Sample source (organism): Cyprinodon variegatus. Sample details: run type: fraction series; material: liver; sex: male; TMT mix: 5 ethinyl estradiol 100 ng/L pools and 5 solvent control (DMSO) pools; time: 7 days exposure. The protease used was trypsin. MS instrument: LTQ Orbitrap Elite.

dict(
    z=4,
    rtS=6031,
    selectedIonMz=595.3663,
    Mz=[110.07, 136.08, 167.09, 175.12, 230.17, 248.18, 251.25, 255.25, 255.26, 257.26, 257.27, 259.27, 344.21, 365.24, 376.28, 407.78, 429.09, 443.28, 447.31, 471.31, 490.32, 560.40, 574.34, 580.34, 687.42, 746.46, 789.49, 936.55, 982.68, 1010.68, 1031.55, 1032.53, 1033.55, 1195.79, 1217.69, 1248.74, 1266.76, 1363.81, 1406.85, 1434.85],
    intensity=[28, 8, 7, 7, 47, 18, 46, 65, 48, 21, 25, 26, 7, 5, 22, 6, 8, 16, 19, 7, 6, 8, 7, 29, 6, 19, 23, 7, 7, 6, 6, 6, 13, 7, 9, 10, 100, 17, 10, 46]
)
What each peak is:
110.07 → imm H
230.17 → cleaved tag
344.21 → b2
376.28 → y1
443.28 → b3
447.31 → y2
560.40 → y3
574.34 → int. TK(tmt)D
580.34 → b4
687.42 → int. LTK(tmt)D
746.46 → y5
1248.74 → b8-H2O
1266.76 → b8
1363.81 → b9
1406.85 → a10
1434.85 → b10
Peptide matches:
#1 (tmt)-GGVHLTK(tmt)DPAVVGELAK(tmt), probability 0.99
Formula: C99[13C]12H187N24[15N]3O29
Calculated monoisotopic mass: 2377.4302 Da
Share of listed intensity explained: 50%
Bonds covered: 10 of 16
Protein match: Succinate--CoA ligase [GDP-forming] subunit beta, mitochondrial (SUCLG2, A0A3Q2C7K3)
Protein's organism: Cyprinodon variegatus
Residues whose order the peaks leave open: G1-G2, L5-D8, G13-E14